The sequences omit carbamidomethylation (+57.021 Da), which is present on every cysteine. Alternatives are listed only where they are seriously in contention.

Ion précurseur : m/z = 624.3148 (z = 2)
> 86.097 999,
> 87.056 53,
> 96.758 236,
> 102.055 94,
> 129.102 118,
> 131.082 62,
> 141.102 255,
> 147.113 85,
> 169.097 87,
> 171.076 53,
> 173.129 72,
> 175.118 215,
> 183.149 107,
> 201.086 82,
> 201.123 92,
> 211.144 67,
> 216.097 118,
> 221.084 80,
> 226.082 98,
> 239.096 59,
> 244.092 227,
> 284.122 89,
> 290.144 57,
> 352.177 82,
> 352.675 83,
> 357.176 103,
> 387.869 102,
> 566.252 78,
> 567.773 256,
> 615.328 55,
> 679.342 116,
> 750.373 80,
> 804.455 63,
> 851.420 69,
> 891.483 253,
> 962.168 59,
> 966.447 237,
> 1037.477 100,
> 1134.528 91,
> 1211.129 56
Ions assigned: 86.097 = imm. L/I, 102.055 = imm. E, 141.102 = int. PA-CO, 169.097 = int. PA, 175.118 = y1, 183.149 = a2, 211.144 = b2, 284.122 = int. PAD, 290.144 = y2, 566.252 = y4, 567.773 = y10²⁺, 679.342 = y5, 750.373 = y6, 851.420 = y7, 966.447 = y8, 1037.477 = y9, 1134.528 = y10
Putative peptide: IPADTALFEDR
Probability: 0.99
Not ruled out: none
Formula: C55H86N14O19; Explained intensity: 57%; From protein: Endonuclease (TRIADDRAFT_64138, B3S3V7); Measured neutral mass: 1246.615 Da; Stretches of unproven order: F8-E9

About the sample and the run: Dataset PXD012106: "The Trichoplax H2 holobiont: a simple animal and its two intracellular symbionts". Species sampled: Trichoplax sp. H2. The peptides result from digestion with trypsin. Fragmentation by HCD; spectra measured on Q Exactive.